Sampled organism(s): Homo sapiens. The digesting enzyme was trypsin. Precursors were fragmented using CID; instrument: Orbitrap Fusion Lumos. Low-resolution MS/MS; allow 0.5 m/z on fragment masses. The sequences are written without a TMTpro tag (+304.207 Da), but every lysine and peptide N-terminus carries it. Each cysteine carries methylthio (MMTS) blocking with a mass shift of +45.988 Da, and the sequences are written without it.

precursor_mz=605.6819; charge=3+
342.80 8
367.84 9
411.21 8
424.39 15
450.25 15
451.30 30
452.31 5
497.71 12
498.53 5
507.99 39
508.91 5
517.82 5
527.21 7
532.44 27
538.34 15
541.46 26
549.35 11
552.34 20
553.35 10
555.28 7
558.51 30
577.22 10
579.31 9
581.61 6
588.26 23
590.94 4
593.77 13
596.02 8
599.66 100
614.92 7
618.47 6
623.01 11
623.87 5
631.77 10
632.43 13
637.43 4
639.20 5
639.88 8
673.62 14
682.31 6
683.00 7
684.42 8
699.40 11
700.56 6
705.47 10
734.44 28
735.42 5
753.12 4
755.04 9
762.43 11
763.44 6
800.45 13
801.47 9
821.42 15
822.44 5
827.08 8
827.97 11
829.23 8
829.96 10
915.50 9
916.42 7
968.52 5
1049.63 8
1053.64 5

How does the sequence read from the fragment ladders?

For precursor m/z 605.6819 and charge 3+: neutral mass 1814.024 Da.

Take water plus a proton (19.018) as the start and read the y series from the C-terminus:
y1 451.30: +432.28 = K(+304.21)
y2 538.34: +87.04 = S
y3 637.43: +99.09 = V
y4 734.44: +97.01 = P
y5 821.42: +86.98 = S
y6 968.52: +147.10 = F
The whole peptide (MH+) lies 846.51 above the last y ion, matching a gap, left open

What the steps support is <gap 846.51>FSPVSK; they leave the rest open.

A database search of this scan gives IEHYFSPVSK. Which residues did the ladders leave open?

[TMTpro]-IEHY accounts for the 846.51 gap (calc. 846.456).
Peptide mass: 1814.022 Da (calculated).

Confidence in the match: 0.99
What each peak is: 599.66 is parent-H2O 3+, 451.30 is y1, 734.44 is y4, 532.44 is b6-H2O 2+, 541.46 is b6 2+, 424.39 is b4 2+, 821.42 is y5, 538.34 is y2, 497.71 is b5 2+, 699.40 is y9 2+, 367.84 is y4 2+, 684.42 is b3, 342.80 is b3 2+, 411.21 is y5 2+, 683.00 is b9 2+, 822.44 is y5 13C, 452.31 is y1 13C, 735.42 is y4 13C, 968.52 is y6, 637.43 is y3